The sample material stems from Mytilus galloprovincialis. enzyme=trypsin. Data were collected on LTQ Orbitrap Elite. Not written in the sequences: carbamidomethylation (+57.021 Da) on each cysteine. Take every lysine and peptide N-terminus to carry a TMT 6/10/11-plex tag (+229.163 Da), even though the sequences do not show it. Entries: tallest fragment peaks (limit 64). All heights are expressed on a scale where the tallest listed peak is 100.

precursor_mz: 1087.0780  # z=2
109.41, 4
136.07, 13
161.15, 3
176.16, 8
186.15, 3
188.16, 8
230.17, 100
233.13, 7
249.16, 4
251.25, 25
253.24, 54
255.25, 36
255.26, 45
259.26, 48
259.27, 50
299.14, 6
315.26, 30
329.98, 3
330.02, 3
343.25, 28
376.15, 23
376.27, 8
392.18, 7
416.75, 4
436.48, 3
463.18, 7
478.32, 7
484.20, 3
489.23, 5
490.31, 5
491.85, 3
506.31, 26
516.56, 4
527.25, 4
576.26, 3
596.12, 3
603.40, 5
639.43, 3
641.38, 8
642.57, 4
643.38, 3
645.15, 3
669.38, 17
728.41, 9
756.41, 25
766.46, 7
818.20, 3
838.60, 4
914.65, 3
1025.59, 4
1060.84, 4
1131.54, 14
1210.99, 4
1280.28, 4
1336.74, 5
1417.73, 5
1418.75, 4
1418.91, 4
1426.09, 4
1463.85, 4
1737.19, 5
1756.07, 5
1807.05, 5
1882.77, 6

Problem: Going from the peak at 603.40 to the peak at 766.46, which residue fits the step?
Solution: The gap amounts to 163.06; the matching residue is tyrosine (Y) at residue mass 163.06.

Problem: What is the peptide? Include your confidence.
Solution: IYYSPYDLYYLNK
Confidence: 99%
Other possibilities: none

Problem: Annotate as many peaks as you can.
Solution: {"136.07": "immonium Y", "230.17": "intact tag", "315.26": "a1", "343.25": "b1", "376.15": "int. PYD", "376.27": "y1", "392.18": "int. YDL", "463.18": "int. SPYD", "478.32": "a2", "489.23": "int. PYDL", "490.31": "y2", "506.31": "b2", "603.40": "y3", "641.38": "a3", "669.38": "b3", "728.41": "a4", "756.41": "b4", "766.46": "y4", "1131.54": "b7"}

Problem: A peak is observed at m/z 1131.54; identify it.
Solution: The peak at m/z 1131.54 is b7: the first 7 residues (IYYSPYD), charge 1+.

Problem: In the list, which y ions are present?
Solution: y1, y2, y3 and y4.

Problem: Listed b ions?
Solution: b1, b2, b3, b4 and b7.

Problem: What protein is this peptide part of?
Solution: Large ribosomal subunit protein uL16m (MGAL_10B023584, A0A8B6FBJ4), residues 233 to 245.